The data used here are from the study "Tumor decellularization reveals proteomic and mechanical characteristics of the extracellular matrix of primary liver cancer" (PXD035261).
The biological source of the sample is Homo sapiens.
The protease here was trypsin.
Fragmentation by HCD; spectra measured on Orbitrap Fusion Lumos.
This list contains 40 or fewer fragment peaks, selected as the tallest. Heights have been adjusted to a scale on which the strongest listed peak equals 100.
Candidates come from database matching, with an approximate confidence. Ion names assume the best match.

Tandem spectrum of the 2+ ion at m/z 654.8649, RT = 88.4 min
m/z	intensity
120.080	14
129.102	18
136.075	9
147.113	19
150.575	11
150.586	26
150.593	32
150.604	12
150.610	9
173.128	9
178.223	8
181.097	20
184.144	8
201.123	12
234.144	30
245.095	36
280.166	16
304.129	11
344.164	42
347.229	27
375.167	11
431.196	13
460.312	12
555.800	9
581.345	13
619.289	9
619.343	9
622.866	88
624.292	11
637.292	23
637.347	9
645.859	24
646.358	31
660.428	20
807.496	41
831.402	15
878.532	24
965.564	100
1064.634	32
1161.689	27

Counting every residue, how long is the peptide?
A total of 12 residues.

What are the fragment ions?
147.113 -> y1, 234.144 -> y2, 347.229 -> y3, 460.312 -> y4, 660.428 -> y6, 807.496 -> y7, 878.532 -> y8, 965.564 -> y9, 1064.634 -> y10, 1161.689 -> y11, 581.345 -> y11^2, 245.095 -> b2, 344.164 -> b3, 431.196 -> b4, 129.102 -> y1-18, 181.097 -> b2-64, 280.166 -> b3-64, 831.402 -> b8-18, 622.866 -> precursor-64^2, 645.859 -> precursor-18^2, 173.128 -> TV-28 internal, 201.123 -> TV internal, 120.080 -> F immonium, 646.358 -> precursor-18^2+i

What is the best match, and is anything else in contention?
M[Oxidation]PVSAFTVILSK
How sure: 99%

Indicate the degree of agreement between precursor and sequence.
The m/z should be 654.8652 in theory, so the error is -0.5 ppm.